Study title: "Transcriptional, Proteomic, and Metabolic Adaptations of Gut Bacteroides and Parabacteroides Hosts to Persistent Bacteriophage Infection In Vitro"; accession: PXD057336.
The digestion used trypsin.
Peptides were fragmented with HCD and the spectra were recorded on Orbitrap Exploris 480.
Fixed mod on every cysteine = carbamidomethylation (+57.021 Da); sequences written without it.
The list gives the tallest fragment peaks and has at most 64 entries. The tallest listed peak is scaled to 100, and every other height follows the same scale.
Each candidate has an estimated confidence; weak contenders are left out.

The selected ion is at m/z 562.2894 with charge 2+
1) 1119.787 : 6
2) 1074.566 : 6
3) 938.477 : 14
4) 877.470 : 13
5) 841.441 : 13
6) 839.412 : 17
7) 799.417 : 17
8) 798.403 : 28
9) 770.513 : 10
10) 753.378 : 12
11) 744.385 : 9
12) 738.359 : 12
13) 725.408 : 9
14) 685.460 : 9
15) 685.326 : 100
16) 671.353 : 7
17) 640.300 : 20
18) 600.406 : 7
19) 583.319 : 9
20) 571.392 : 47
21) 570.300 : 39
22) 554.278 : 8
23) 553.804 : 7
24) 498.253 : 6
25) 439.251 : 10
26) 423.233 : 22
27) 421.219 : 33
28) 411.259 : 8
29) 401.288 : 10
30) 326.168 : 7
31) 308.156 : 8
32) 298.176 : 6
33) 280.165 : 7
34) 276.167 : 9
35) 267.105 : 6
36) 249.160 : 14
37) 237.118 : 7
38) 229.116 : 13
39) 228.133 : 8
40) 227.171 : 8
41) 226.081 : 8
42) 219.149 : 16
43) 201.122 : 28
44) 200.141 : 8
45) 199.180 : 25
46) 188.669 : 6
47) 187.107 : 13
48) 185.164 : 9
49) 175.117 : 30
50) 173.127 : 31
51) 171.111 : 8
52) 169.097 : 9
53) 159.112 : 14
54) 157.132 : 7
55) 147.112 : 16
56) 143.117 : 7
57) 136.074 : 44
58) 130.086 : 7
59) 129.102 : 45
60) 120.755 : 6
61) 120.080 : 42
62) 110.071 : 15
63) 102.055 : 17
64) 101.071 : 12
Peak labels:
  685.326 y5
  120.080 imm. F
  570.300 y4
  175.117 y1
  798.403 y6
  423.233 y3
  101.071 imm. Q
  439.251 b4
  276.167 y2
  411.259 a4
  554.278 b5
  308.156 b3-H2O
  326.168 b3
  298.176 a3
Peptide call: [-17.0265]-QTIIDFFTR, probability 0.99
Modifications: cyclisation to pyroglutamate on the N-terminus; Precursor mass error: -6.0 ppm; Explained intensity: 32%; Bond coverage: 6 of 8; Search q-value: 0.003; Measured neutral mass: 1122.564 Da; Residues the ladder does not order: Q1-I3